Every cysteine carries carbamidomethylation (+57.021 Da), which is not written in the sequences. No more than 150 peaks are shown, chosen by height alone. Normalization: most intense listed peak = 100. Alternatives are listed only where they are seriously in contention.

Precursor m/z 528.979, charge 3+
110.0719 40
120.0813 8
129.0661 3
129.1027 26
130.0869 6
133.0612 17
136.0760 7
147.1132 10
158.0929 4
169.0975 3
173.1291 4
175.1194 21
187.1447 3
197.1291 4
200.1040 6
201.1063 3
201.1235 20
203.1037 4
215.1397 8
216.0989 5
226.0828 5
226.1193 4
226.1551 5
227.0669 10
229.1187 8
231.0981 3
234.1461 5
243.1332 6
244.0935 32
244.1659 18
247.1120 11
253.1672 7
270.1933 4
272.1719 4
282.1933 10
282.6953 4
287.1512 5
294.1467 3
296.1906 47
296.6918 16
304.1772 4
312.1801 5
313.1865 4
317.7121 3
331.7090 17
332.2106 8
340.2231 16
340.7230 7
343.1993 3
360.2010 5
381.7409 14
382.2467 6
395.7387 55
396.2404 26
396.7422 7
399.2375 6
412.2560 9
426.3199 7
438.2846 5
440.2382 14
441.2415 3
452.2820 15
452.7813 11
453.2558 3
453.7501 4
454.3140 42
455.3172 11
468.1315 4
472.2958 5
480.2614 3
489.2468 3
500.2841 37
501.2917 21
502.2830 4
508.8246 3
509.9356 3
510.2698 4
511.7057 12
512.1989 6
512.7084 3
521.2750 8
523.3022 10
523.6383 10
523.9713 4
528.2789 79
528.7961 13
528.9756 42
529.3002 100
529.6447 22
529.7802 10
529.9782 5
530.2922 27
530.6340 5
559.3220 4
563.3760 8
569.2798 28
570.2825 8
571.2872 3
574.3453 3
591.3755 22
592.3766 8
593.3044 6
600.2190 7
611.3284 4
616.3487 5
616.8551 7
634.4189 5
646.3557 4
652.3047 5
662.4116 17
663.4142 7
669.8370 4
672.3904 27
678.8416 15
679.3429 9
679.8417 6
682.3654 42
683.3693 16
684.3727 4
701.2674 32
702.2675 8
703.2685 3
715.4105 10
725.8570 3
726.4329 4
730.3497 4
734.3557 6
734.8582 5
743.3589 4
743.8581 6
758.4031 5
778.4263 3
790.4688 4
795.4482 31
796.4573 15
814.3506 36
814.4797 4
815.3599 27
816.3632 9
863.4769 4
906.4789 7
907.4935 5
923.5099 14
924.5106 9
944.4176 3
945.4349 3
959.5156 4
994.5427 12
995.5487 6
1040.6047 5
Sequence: RIIAHAQLLEQHR, confident
Modified residues: none | Formula: C69H117N25O18 | Explained intensity: 42% | Bonds covered: 10 of 12 | Source protein: Multifunctional protein CAD (CAD, P27708) | Residues: 842-854 | Observed mass: 1583.915 Da | Stretches of unproven order: R1-I2, I3-A4
Ion assignments: 110.0719 imm(H); 158.0929 y1-NH3+; 175.1194 y1+; 200.1040 int AQ; 215.1397 int LE-CO; 243.1332 int LE; 253.1672 b2-NH3+; 270.1933 b2+; 296.1906 b5++; 296.6918 b5++ M+1; 312.1801 y2+; 313.1865 int AQL; 331.7090 b6++; 332.2106 b6++ M+1; 395.7387 b7++; 396.2404 b7++ M+1; 396.7422 b7++ M+2; 426.3199 a4+; 440.2382 y3+; 441.2415 y3+ M+1; 452.2820 b8++; 452.7813 b8++ M+1; 453.2558 y7-H2O++; 454.3140 b4+; 455.3172 b4+ M+1; 508.8246 b9++; 523.3022 prec-NH3+++; 523.6383 prec-NH3+++ M+1; 523.9713 prec-NH3+++ M+2; 528.9756 prec+++; 563.3760 a5+; 569.2798 y4+; 570.2825 y4+ M+1; 571.2872 y4+ M+2; 574.3453 b5-NH3+; 591.3755 b5+; 592.3766 b5+ M+1; 634.4189 a6+; 662.4116 b6+; 663.4142 b6+ M+1; 682.3654 y5+; 683.3693 y5+ M+1; 684.3727 y5+ M+2; 778.4263 y6-NH3+; 790.4688 b7+; 795.4482 y6+; 796.4573 y6+ M+1; 906.4789 y7-NH3+; 923.5099 y7+; 924.5106 y7+ M+1; 994.5427 y8+; 995.5487 y8+ M+1

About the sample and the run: Species: Homo sapiens. Proteolysis: trypsin. How were the ions fragmented? By HCD.